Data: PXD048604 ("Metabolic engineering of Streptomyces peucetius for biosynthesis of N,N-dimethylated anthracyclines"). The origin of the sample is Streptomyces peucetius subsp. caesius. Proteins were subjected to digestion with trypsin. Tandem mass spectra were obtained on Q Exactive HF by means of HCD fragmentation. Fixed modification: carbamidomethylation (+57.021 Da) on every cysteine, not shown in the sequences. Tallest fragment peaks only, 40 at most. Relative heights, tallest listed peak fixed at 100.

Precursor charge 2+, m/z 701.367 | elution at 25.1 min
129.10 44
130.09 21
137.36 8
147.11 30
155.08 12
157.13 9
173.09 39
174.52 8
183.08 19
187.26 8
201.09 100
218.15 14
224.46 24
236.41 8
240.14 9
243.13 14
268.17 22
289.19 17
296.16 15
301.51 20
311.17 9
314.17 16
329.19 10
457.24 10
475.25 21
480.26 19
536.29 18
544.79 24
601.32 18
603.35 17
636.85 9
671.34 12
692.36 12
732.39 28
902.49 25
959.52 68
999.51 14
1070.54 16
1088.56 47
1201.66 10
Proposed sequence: EAIEGGIEKADAAK
Probability correct: 0.99
Molecular formula: C59H100N16O23
Monoisotopic mass: 1400.7147 Da
Bonds covered: 11 of 13
Protein: ATP synthase subunit b (atpF, A0ABY6IEN9)
Residues: 54-67
Measured neutral mass: 1400.719 Da
Order not fixed by the main ion series: G6-I7, A10-D11
Assigned peaks:
129.10 44 y1-H2O
130.09 21 y1-NH3
137.36 8 none
147.11 30 y1
155.08 12 none
157.13 9 none
173.09 39 a2
174.52 8 none
183.08 19 b2-H2O
187.26 8 none
201.09 100 b2
218.15 14 y2
224.46 24 none
236.41 8 none
240.14 9 none
243.13 14 internal-IE
268.17 22 none
289.19 17 y3
296.16 15 b3-H2O
301.51 20 none
311.17 9 none
314.17 16 b3
329.19 10 none
457.24 10 y5-H2O
475.25 21 y5
480.26 19 y10++
536.29 18 none
544.79 24 y11++
601.32 18 y12++
603.35 17 y6
636.85 9 y13++
671.34 12 none
692.36 12 precursor-H2O++
732.39 28 y7
902.49 25 y9
959.52 68 y10
999.51 14 none
1070.54 16 y11-H2O
1088.56 47 y11
1201.66 10 y12